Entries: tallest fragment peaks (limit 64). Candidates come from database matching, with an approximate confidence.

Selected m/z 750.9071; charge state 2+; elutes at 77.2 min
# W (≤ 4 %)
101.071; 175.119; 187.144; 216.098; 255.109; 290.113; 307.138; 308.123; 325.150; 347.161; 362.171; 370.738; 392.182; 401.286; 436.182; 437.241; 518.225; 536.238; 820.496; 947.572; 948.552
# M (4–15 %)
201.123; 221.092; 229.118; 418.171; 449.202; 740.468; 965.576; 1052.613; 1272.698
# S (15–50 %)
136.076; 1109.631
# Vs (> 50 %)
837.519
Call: DIYGSQPPLELIR
How sure: 99%
Monoisotopic mass: 1499.7984 Da | Explained intensity: 94% | Bond coverage: 8 of 12
Fragment annotation:
Imm-Q 101.071
Imm-Y 136.076
y1 175.119
a2 201.123
SQ internal 216.098
YG internal 221.092
b2 229.118
YGS-18 internal 290.113
YGS internal 308.123
y6^2+ 370.738
b3 392.182
y3 401.286
YGSQ internal 436.182
PPLE internal 437.241
b4 449.202
b5-18 518.225
b5 536.238
y6 740.468
y7-17 820.496
y7 837.519
y8-18 947.572
y8-17 948.552
y8 965.576
y9 1052.613
y10 1109.631
y11 1272.698

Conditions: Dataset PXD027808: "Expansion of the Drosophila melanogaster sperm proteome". The sample was obtained from Drosophila melanogaster. Protease for the digest: trypsin. Run on Q Exactive.